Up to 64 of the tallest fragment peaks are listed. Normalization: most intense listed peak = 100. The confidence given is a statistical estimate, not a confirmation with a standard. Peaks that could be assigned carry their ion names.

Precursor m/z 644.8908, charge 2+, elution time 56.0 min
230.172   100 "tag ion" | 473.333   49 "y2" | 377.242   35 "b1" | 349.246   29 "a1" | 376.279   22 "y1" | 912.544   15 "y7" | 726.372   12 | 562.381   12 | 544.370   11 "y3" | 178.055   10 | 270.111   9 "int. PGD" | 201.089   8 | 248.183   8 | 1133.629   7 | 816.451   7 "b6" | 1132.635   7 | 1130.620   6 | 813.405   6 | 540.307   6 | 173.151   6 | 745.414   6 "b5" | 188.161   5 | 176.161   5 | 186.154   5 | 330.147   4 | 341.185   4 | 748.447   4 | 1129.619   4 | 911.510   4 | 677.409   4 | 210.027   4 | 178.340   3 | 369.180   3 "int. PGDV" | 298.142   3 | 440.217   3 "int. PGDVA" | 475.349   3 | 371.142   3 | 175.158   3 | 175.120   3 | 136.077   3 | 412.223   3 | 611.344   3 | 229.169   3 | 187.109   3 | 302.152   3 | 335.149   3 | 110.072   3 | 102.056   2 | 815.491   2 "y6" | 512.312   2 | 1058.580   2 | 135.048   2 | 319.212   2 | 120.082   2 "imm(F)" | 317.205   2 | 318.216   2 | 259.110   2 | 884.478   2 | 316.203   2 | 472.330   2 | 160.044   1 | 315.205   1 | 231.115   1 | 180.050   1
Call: (+229.16)-FPGDVAPK(+229.16) (fairly confident, 90%)
Molecular formula: C55[13C]8H99N11[15N]2O15 | Theoretical neutral mass: 1287.7593 Da | Mass error: +6.0 ppm | Intensity explained: 60% | Bond coverage: 5 of 7 | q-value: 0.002 | Protein: 72 kDa type IV collagenase (MMP2, P08253) | Protein's organism: Homo sapiens | Measured neutral mass: 1287.767 Da | Order not shown by the fragments: G3-V5

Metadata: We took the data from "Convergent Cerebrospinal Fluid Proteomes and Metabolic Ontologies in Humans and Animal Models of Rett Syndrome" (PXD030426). The study covers Homo sapiens and Rattus norvegicus. Proteins were proteolysed with trypsin. Peptides were fragmented with HCD and the spectra were recorded on Orbitrap Fusion Lumos.